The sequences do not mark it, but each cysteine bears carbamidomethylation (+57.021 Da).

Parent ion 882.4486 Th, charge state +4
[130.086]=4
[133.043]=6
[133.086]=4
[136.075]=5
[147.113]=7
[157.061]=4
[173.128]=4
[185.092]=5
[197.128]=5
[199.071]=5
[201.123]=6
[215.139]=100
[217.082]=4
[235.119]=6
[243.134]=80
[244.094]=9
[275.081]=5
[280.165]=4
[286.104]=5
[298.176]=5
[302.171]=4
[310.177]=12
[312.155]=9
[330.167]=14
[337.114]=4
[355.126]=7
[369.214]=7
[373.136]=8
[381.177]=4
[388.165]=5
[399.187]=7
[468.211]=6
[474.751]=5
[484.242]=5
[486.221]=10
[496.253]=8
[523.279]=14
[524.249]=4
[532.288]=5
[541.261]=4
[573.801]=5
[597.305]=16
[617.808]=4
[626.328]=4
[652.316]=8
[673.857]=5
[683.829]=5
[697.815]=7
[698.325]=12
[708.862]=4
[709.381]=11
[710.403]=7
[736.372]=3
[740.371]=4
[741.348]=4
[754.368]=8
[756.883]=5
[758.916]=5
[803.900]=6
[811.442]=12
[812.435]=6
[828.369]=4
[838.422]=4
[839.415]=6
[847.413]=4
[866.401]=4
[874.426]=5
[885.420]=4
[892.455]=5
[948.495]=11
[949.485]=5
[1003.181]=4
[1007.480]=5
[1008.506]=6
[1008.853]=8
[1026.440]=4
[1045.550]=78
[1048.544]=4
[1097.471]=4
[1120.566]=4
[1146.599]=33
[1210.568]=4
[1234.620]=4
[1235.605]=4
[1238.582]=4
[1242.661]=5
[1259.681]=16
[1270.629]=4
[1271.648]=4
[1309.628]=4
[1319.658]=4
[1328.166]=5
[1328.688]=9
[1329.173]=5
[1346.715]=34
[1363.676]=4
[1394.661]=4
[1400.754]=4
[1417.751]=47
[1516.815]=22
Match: IESSSPSLAN(+0.98)GHTLDLNCLVASLTPHTITWYK (0.75); else IESSSPSLANGHTLDLN(+0.98)CLVASLTPHTITWYK (0.15)
Protein's organism: Mus musculus
Observed mass: 3525.765 Da
Annotation, assuming the first: {"y(1)+": 147.113, "y(2)+": 310.177, "y(3)+": 496.253, "y(4)+": 597.305, "y(6)+": 811.442, "y(7)+": 948.495, "y(7)++": 474.751, "y(8)+": 1045.550, "y(8)++": 523.279, "y(9)+": 1146.599, "y(9)++": 573.801, "y(10)+": 1259.681, "y(11)+": 1346.715, "y(11)++": 673.857, "y(12)+": 1417.751, "y(12)++": 709.381, "y(13)+": 1516.815, "y(13)++": 758.916, "y(23)++": 1328.166, "y(24)++": 1363.676, "y(27)+++": 1008.506, "b(2)+": 243.134, "b(3)+": 330.167, "y(1)-NH3+": 130.086, "y(10)-NH3+": 1242.661, "y(11)-H2O+": 1328.688, "y(23)-NH3++": 1319.658, "b(3)-H2O+": 312.155, "b(4)-H2O+": 399.187, "b(5)-H2O+": 486.221, "a(2)+": 215.139, "a(3)+": 302.171, "SL-CO internal": 173.128, "SP internal": 185.092, "ES-H2O internal": 199.071, "SL internal": 201.123, "ES internal": 217.082, "PH internal": 235.119, "AN(+0.98)G internal": 244.094, "NC internal": 275.081, "PSL-H2O internal": 280.165, "PSL internal": 298.176, "PSLA internal": 369.214, "LNC internal": 388.165, "PSLAN(+0.98) internal": 484.242, "PSLAN(+0.98)G internal": 541.261, "imm C(cam)": 133.043, "imm Y": 136.075}

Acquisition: Organism of origin: Mus musculus. Protein digestion was performed with trypsin. Peptides were fragmented with HCD and the spectra were recorded on Q Exactive.